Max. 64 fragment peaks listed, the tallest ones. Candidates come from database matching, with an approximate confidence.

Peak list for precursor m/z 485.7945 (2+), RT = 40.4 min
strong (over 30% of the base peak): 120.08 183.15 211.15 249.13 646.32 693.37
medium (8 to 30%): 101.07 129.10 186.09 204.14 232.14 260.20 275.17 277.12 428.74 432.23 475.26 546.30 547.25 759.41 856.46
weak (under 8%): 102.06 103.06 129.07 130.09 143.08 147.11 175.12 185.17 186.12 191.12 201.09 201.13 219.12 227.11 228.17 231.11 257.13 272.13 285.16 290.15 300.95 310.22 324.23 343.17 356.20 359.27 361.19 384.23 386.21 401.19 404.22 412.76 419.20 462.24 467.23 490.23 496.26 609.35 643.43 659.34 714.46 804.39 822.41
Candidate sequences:
1. GAQAANVVKL - fairly high
Mods: none
Chemical formula: C42H75N13O13
Monoisotopic mass: 969.5607 Da
Share of listed intensity explained: 7%
Cleavages seen: 5 of 9
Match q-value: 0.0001
Order taken from the database: G1-A2, A5-V7, K9-L10
Fragment assignments: 101.07 a2; 129.07 b2; 257.13 b3; 260.20 y2; 359.27 y3; 643.43 y6; 714.46 y7
Looks chimeric with: FEFAAEAGK (2+, m/z 485.24): 147.11 y1; 204.14 y2; 275.17 y3; 277.12 b2; 404.22 y4; 475.26 y5; 546.30 y6; 693.37 y7; 822.41 y8

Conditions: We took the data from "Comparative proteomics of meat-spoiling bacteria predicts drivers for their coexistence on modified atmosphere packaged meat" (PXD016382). Recorded for this sample: material: bacterial cells; medium: meat simulation medium; time: exponential growth phase. The protease used was trypsin. Fragmentation: HCD; instrument: Q Exactive HF-X.